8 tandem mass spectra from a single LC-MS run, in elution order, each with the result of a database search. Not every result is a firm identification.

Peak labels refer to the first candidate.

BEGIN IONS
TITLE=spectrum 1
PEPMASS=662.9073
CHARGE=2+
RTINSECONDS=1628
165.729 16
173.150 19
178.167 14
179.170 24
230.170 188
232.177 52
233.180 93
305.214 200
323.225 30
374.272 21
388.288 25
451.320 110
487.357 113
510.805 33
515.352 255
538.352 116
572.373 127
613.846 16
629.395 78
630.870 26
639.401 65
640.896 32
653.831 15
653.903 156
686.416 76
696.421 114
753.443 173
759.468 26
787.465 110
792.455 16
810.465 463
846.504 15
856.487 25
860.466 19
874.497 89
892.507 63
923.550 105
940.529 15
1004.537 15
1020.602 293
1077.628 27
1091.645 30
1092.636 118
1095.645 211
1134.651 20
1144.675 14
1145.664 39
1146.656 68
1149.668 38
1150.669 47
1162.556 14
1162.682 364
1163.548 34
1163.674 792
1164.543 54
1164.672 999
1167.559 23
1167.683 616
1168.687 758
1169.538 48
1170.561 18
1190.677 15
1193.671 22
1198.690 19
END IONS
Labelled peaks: y6 = 810.465 | b2 = 515.352 | tag ion = 305.214 | y5 = 753.443 | precursor-H2O²⁺ = 653.903 | b3 = 572.373 | y2 = 538.352 | y4 = 696.421 | a2 = 487.357 | b6 = 787.465 | y1 = 451.320 | y7 = 923.550 | b7 = 874.497 | b4 = 629.395 | b5 = 686.416 | y3 = 639.401 | a6 = 759.468 | b7-H2O = 856.487 | a1 = 374.272 | y6-H2O = 792.455 | a7 = 846.504
Suggested sequence: [TMTpro]-PLGGGTSK[TMTpro] (prob. 0.99)

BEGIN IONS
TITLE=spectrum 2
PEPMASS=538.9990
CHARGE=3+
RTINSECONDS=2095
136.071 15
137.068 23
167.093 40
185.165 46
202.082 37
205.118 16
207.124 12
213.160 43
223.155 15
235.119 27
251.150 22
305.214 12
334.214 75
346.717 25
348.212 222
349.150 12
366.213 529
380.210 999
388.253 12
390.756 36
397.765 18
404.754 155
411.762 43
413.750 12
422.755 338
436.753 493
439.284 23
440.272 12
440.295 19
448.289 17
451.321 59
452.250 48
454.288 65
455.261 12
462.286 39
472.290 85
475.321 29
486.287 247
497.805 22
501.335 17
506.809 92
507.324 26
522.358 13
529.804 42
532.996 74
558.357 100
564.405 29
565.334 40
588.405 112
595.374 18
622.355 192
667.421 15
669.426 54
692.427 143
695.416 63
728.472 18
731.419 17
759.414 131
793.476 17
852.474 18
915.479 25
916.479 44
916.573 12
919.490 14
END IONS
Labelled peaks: y4 = 692.427 | b3 = 588.405 | precursor-H2O³⁺ = 532.996 | y1 = 451.321 | b5²⁺ = 411.762 | b6²⁺ = 462.286 | b2 = 475.321 | y4²⁺ = 346.717 | y3 = 595.374 | y5 = 793.476 | tag ion = 305.214
Suggested sequence: [TMTpro]-AVLPHTPGSK[TMTpro] (prob. 0.75)

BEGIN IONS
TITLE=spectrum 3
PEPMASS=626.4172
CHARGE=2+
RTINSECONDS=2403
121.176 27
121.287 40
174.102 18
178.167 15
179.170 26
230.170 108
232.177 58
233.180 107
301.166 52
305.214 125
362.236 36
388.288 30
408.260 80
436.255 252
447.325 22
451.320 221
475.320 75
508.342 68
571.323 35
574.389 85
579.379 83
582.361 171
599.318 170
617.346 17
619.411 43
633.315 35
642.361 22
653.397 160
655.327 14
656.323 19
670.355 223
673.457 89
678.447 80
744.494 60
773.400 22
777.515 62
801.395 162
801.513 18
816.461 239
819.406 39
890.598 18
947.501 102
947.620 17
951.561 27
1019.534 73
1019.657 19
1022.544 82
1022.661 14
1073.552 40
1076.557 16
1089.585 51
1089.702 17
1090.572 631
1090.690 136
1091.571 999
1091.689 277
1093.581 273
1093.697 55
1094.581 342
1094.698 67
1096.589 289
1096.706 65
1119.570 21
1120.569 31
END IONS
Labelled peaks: y1 = 451.320 | tag ion = 305.214 | b4 = 673.457 | b3 = 574.389 | y3 = 579.379 | y4 = 678.447 | b2 = 475.320 | y2 = 508.342 | y5 = 777.515 | b5 = 744.494 | b1 = 362.236 | a2 = 447.325 | b6 = 801.513 | y6 = 890.598
Suggested sequence: [TMTpro]-GIVVAGK[TMTpro] (prob. 0.90)

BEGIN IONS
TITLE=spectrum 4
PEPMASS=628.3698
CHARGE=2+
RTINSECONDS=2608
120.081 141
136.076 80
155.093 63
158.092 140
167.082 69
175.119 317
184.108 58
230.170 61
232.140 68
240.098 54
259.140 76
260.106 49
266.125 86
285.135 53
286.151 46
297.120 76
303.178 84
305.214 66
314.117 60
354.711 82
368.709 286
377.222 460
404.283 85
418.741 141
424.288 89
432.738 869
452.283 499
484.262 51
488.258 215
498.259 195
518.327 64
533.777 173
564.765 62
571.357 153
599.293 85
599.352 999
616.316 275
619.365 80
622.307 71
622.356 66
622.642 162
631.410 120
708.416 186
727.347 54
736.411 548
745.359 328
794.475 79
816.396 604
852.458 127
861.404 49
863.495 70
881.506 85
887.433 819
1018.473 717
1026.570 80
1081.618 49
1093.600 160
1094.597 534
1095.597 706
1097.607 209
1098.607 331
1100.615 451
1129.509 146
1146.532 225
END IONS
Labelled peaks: y1 = 175.119 | y1-NH3 = 158.092 | y7 = 852.458 | b3 = 631.410 | b5 = 881.506 | b1 = 404.283 | precursor-H2O²⁺ = 619.365 | imm. Y = 136.076 | b4 = 794.475 | y2-NH3 = 259.140 | b5-H2O = 863.495 | tag ion = 305.214 | b2 = 518.327 | b7 = 1081.618
Suggested sequence: [TMTpro]-VNIYSVTR (prob. 0.80)

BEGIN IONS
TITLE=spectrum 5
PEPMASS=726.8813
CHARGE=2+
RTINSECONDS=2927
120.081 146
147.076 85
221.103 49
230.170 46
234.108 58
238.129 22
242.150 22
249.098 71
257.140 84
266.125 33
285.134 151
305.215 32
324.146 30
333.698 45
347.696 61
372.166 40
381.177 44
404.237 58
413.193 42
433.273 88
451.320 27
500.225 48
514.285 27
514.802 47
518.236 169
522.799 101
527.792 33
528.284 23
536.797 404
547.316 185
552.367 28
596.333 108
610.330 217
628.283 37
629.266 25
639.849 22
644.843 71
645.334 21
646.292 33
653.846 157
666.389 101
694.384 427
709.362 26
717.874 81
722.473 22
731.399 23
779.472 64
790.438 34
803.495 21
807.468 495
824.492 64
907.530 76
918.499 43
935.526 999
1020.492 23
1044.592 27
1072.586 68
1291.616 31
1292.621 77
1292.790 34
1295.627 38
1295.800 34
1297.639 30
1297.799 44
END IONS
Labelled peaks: b5 = 935.526 | b4 = 807.468 | b3 = 694.384 | b6²⁺ = 536.797 | b7²⁺ = 610.330 | b2 = 547.316 | y4 = 518.236 | b8²⁺ = 653.846 | internal-HF = 285.134 | imm. F = 120.081 | a3 = 666.389 | b1 = 433.273 | y1 = 147.076 | internal-HF-CO = 257.140 | precursor-H2O²⁺ = 717.874 | a5 = 907.530 | b8-H2O²⁺ = 644.843 | b6 = 1072.586 | a4 = 779.472 | y2 = 234.108 | y4-H2O = 500.225 | y3 = 381.177 | b5-NH3 = 918.499 | internal-QHF = 413.193 | internal-HFS = 372.166 | y5-H2O = 628.283 | b4-NH3 = 790.438 | internal-QH = 266.125 | y5 = 646.292 | b6-H2O²⁺ = 527.792 | tag ion = 305.215 | a6 = 1044.592 | y5-NH3 = 629.266 | b6-NH3²⁺ = 528.284 | y8 = 1020.492 | internal-IQ = 242.150 | internal-QH-CO = 238.129 | b8-NH3²⁺ = 645.334
Suggested sequence: [TMTpro]-QNFIQHFSQ (prob. 0.99)

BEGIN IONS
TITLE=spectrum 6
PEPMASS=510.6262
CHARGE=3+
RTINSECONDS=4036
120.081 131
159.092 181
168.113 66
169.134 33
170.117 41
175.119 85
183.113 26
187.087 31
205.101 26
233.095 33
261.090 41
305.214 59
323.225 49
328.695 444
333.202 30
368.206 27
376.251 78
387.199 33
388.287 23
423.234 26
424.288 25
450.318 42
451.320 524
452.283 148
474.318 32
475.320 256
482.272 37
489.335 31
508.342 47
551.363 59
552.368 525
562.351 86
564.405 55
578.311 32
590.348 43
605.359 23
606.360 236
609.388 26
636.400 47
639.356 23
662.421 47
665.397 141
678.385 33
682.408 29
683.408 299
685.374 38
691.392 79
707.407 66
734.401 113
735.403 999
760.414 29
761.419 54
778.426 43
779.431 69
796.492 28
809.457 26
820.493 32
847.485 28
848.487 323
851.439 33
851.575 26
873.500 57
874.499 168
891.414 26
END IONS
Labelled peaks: none
Suggested sequence: no peptide assigned

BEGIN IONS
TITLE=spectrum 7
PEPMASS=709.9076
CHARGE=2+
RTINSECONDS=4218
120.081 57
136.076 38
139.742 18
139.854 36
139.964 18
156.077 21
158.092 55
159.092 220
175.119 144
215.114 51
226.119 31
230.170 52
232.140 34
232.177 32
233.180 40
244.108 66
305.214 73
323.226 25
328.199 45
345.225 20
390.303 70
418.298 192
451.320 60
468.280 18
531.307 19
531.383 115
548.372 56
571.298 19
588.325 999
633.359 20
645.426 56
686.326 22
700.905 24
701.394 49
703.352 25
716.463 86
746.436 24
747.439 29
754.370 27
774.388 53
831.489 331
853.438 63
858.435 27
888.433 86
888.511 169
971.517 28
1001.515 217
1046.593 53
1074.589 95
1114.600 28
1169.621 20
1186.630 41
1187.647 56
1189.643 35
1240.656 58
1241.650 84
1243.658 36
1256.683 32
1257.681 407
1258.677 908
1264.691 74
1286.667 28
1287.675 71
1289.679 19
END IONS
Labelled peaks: y5 = 588.325 | b5 = 831.489 | imm. W = 159.092 | y9 = 1001.515 | b1 = 418.298 | b6 = 888.511 | y1 = 175.119 | b2 = 531.383 | b7 = 1074.589 | y8 = 888.433 | b4 = 716.463 | tag ion = 305.214 | a1 = 390.303 | internal-GW = 244.108 | b3 = 645.426 | y1-NH3 = 158.092 | y7 = 774.388 | a7 = 1046.593 | y2-NH3 = 215.114 | precursor-NH3²⁺ = 701.394 | y3-NH3 = 328.199 | y2 = 232.140 | y6 = 703.352 | precursor-H2O²⁺ = 700.905 | y6-NH3 = 686.326 | y3 = 345.225 | y4 = 531.307 | y5-NH3 = 571.298
Suggested sequence: [TMTpro]-LLNADGWIGR (prob. 0.99)

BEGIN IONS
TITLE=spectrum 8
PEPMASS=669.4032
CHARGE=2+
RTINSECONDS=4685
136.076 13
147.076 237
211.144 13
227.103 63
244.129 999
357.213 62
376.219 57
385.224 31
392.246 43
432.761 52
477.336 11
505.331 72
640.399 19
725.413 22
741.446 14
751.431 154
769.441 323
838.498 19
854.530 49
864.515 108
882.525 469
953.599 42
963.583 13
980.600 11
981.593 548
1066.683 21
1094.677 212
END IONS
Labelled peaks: y2 = 244.129 | b6 = 981.593 | b5 = 882.525 | b4 = 769.441 | y1 = 147.076 | b7 = 1094.677 | b4-H2O = 751.431 | b5-H2O = 864.515 | b2 = 505.331 | y2-NH3 = 227.103 | y3 = 357.213 | a5 = 854.530 | b1 = 392.246 | a6 = 953.599 | a7 = 1066.683 | a3 = 640.399 | a4 = 741.446 | internal-LP = 211.144 | b6-H2O = 963.583 | imm. Y = 136.076 | a2 = 477.336
Suggested sequence: [TMTpro]-SLYTLVLPQ (prob. 0.99)

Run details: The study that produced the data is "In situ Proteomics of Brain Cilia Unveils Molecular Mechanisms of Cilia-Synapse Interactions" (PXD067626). Species of origin: Mus musculus. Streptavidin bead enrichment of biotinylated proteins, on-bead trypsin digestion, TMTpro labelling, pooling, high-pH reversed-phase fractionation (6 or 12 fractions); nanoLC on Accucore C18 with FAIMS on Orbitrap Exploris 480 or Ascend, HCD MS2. The peptides come from proteins digested with trypsin. The method of fragmentation was HCD.